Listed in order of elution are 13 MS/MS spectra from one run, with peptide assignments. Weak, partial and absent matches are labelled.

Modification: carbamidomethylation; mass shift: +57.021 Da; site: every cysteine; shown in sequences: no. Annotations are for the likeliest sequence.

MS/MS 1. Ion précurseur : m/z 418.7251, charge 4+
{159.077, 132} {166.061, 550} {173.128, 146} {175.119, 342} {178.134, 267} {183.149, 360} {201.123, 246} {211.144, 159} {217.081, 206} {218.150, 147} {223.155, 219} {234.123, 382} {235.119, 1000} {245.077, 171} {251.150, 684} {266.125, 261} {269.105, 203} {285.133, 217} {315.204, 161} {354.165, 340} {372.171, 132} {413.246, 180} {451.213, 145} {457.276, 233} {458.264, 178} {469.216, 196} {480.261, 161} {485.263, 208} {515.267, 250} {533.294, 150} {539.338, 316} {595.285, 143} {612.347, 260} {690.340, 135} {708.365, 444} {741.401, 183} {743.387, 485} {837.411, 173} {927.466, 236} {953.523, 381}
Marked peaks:
a2: 223.16
b2: 251.15
y4-H2O: 457.28
y4-NH3: 458.26
PHFS internal: 469.22
b4: 485.26
y5: 612.35
y6: 743.39
y8: 953.52
Assignment: LHPHFSPIMHQTVK (prob. 90%)
Modifications: none
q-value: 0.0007
Precursor neutral mass: 1670.871 Da

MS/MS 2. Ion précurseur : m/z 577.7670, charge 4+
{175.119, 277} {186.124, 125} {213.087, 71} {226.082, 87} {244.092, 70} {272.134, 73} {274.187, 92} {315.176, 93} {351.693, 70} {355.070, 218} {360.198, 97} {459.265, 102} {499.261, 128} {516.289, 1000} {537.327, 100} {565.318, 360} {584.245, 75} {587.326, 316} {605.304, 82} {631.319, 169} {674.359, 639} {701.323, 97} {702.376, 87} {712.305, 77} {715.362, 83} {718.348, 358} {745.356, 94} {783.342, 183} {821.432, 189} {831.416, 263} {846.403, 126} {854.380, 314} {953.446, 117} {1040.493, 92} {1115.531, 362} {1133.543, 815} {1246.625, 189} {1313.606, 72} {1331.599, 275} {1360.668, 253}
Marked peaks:
y1: 175.12
y2: 274.19
y4-NH3: 499.26
y4: 516.29
y5: 631.32
y6-NH3: 701.32
y6: 718.35
b11-H2O: 1313.61
b11: 1331.60
Assignment: IGKVDCTQHYEVCSDNQVR (prob. 90%)
Modifications: only the fixed ones
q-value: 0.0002
Precursor neutral mass: 2307.039 Da

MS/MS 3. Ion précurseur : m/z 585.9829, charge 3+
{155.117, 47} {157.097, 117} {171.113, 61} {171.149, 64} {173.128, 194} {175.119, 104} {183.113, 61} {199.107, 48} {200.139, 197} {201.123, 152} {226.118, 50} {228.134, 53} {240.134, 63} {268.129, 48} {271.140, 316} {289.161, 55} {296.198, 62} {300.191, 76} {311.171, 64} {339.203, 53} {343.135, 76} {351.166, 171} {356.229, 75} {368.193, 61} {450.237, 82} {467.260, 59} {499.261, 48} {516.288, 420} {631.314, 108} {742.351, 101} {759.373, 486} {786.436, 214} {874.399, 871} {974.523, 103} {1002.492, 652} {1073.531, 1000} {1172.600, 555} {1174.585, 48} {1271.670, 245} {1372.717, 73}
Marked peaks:
b2: 157.10
VA internal: 171.11
TV-CO internal: 173.13
y1: 175.12
TV-H2O internal: 183.11
AK internal: 200.14
TV internal: 201.12
NL internal: 228.13
b3: 271.14
y2: 289.16
TVV internal: 300.19
b5-H2O: 467.26
y4-NH3: 499.26
y4: 516.29
y5: 631.31
y6-NH3: 742.35
y6: 759.37
y7: 874.40
y8: 1002.49
y9: 1073.53
y10: 1172.60
y11: 1271.67
y12: 1372.72
Assignment: VGNLTVVAKDQDNLNR (prob. 99%)
Modifications: none
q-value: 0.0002
Precursor neutral mass: 1754.927 Da

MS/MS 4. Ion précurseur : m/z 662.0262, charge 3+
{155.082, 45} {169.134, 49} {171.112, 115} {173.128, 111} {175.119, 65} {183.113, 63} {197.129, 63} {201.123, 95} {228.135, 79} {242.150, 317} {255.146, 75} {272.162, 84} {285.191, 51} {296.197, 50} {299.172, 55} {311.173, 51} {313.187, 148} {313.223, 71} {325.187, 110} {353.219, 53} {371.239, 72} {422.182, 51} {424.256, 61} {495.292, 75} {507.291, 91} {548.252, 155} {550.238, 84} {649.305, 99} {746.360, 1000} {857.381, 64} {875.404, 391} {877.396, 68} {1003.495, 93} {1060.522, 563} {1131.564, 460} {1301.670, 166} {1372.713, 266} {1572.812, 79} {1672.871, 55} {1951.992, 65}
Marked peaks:
PV-CO internal: 169.13
GI internal: 171.11
VT-CO internal: 173.13
y1: 175.12
VT-H2O internal: 183.11
PV internal: 197.13
VT internal: 201.12
VQ internal: 228.14
b3: 242.15
AVT internal: 272.16
a4: 285.19
GLAG internal: 299.17
b4: 313.19
PVQ internal: 325.19
y3: 422.18
b6-H2O: 495.29
y4: 550.24
y5: 649.31
y6: 746.36
y7-H2O: 857.38
y7: 875.40
y8: 1003.50
y9: 1060.52
y10: 1131.56
y12: 1301.67
y13: 1372.71
y15: 1572.81
Assignment: AGIAVTVAGLAGKEPVQCSR (prob. 99%)
Modifications: only the fixed ones
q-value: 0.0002
Precursor neutral mass: 1983.057 Da

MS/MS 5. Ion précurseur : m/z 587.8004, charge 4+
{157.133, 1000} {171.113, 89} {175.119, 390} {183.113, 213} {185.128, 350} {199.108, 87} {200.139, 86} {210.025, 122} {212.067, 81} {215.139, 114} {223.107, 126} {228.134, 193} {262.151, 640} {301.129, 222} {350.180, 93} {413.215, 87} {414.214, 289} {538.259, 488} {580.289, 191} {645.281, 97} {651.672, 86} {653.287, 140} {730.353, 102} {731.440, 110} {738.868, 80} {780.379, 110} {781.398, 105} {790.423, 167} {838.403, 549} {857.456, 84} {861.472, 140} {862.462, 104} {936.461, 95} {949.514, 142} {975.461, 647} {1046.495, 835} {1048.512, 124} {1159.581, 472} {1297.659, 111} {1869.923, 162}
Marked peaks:
a2: 157.13
y1: 175.12
b2: 185.13
LN-CO internal: 200.14
LN internal: 228.13
y2: 262.15
YH internal: 301.13
LYH internal: 414.21
y4: 538.26
y10(2+): 580.29
y5: 653.29
y12(2+): 730.35
y7: 838.40
y8: 975.46
y9: 1046.50
y10: 1159.58
Assignment: ALLNNSYLYHLAHGKDFESR (prob. 99%)
Modifications: none
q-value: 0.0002
Precursor neutral mass: 2347.172 Da

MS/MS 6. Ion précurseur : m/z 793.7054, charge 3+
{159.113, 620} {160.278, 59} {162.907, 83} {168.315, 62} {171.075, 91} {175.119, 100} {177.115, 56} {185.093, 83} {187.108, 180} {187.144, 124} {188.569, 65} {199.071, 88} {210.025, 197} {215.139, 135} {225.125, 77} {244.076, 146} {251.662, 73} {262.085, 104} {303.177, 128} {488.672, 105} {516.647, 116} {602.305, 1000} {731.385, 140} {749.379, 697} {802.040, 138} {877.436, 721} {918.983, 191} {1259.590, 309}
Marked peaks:
a2: 159.11
y1: 175.12
b2: 187.11
TL-CO internal: 187.14
TL internal: 215.14
CT-H2O internal: 244.08
CT internal: 262.09
y2: 303.18
y5: 602.31
y6: 749.38
y7: 877.44
y11: 1259.59
Assignment: SVCTLEITDTTGSHQFPAMQR (prob. 90%)
Modifications: only the fixed ones
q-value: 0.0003
Precursor neutral mass: 2378.094 Da

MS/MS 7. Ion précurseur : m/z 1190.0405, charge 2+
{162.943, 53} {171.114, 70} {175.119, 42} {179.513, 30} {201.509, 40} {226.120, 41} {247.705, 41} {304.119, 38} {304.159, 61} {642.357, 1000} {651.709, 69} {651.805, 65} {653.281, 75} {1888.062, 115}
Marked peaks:
b2: 171.11
y1: 175.12
PQ internal: 226.12
y2: 304.16
y5: 642.36
Assignment: AVVESESSGPAENFSMDPQLER (prob. 60%); or another sequence or form (prob. 40%)
Precursor neutral mass: 2378.066 Da

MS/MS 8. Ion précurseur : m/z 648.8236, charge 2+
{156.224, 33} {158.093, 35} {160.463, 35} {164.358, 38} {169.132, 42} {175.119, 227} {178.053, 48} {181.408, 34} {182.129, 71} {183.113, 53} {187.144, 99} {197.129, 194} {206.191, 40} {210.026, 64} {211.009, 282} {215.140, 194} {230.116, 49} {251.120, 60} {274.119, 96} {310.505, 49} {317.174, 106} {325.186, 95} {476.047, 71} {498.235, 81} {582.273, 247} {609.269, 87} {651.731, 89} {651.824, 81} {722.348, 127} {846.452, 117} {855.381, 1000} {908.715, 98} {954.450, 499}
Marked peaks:
y1-NH3: 158.09
y1: 175.12
a2: 187.14
b2-H2O: 197.13
b2: 215.14
TQ internal: 230.12
SW internal: 274.12
b3-H2O: 325.19
y4: 582.27
y6: 855.38
y7: 954.45
Assignment: LTQVSWMFER (prob. 99%)
Modifications: none
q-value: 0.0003
Precursor neutral mass: 1295.633 Da

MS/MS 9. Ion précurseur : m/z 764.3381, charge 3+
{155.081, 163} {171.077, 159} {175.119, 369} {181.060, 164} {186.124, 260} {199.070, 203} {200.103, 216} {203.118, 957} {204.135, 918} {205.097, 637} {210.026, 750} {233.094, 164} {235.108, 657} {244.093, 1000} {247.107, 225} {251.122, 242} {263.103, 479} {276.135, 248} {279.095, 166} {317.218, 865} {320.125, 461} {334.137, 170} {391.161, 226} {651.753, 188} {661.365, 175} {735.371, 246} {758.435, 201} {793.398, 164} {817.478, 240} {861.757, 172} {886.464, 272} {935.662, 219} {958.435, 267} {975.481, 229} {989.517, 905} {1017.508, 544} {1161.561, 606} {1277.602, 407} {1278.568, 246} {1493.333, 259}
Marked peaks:
y2-H2O: 186.12
GAA internal: 200.10
y2: 204.14
b3: 244.09
FGA internal: 276.14
y3: 317.22
DFG internal: 320.13
AFD internal: 334.14
DFGA internal: 391.16
y6: 661.37
y7: 817.48
y9: 989.52
y11: 1161.56
Assignment: GGEYDFGAAFDGDGDRNMVLGK (prob. 90%)
Modifications: none
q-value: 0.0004
Precursor neutral mass: 2289.992 Da

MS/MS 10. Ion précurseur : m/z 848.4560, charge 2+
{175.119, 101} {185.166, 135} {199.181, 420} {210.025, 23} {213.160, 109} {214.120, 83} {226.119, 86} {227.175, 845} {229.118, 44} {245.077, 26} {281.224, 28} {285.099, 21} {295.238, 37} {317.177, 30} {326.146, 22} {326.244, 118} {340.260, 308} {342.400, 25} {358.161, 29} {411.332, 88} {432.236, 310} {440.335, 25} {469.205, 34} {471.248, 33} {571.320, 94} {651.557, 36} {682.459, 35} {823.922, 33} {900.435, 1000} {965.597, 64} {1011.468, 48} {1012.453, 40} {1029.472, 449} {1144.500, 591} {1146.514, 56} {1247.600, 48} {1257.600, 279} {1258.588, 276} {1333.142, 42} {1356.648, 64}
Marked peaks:
y1: 175.12
LV-CO internal: 185.17
a2: 199.18
LV internal: 213.16
PQ internal: 226.12
b2: 227.18
ID internal: 229.12
DE internal: 245.08
LLV internal: 326.24
b3: 340.26
IDE internal: 358.16
y3: 432.24
PQQD internal: 469.21
y7: 900.44
y8-H2O: 1011.47
y8-NH3: 1012.45
y8: 1029.47
y9: 1144.50
y10: 1257.60
y11: 1356.65
Assignment: ILLVIDEPQQDWAR (prob. 99%)
Modifications: none
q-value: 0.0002
Precursor neutral mass: 1694.897 Da

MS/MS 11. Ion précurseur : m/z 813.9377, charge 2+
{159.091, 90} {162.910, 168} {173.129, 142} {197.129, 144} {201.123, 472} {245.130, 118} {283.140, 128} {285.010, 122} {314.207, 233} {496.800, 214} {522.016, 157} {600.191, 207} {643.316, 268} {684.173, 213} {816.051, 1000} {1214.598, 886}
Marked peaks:
a2: 173.13
VP internal: 197.13
b2: 201.12
b3: 314.21
y5: 643.32
y10: 1214.60
Assignment: SLLVPPMFVPENQR (prob. 90%)
Modifications: none
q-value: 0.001
Precursor neutral mass: 1625.861 Da

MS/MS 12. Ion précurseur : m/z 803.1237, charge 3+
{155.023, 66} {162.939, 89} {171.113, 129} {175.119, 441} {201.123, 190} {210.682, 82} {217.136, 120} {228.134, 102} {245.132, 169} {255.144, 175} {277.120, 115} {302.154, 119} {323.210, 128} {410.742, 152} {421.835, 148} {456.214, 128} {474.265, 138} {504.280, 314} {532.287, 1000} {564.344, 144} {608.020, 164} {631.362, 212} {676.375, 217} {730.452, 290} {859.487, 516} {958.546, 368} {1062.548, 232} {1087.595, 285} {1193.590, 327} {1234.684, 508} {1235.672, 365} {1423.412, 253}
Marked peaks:
y1: 175.12
b11(2+): 474.27
y4: 504.28
b6: 564.34
y6: 730.45
y7: 859.49
y8: 958.55
y9: 1087.60
y10: 1234.68
Assignment: GAPPKIPGGATLIFEVELLSIER (prob. 90%)
Modifications: none
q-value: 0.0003
Precursor neutral mass: 2406.349 Da

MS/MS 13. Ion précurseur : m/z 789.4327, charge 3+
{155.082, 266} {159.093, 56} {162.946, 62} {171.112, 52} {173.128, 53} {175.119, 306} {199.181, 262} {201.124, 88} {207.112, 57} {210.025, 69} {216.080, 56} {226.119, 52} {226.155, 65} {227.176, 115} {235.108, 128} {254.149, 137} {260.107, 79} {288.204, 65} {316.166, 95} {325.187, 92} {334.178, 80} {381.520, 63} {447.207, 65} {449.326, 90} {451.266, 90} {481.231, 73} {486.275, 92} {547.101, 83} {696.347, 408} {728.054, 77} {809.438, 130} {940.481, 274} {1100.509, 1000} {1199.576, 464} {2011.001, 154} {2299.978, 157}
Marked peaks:
PG internal: 155.08
VA internal: 171.11
LS-CO internal: 173.13
y1: 175.12
a2: 199.18
LS internal: 201.12
SF-CO internal: 207.11
b2: 227.18
SF internal: 235.11
PGV internal: 254.15
VC internal: 260.11
y2: 288.20
SFV-H2O internal: 316.17
PGVA internal: 325.19
SFV internal: 334.18
y3: 451.27
y5: 696.35
y6: 809.44
y7: 940.48
y8: 1100.51
y9: 1199.58
Assignment: ILSFVVALPGVAVCMLNMYLR (prob. 90%)
Modifications: only the fixed ones
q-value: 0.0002
Precursor neutral mass: 2365.276 Da

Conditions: Conditions of this sample: organism: Carassius carassius. Enzyme: trypsin. The measurements were made on Q Exactive.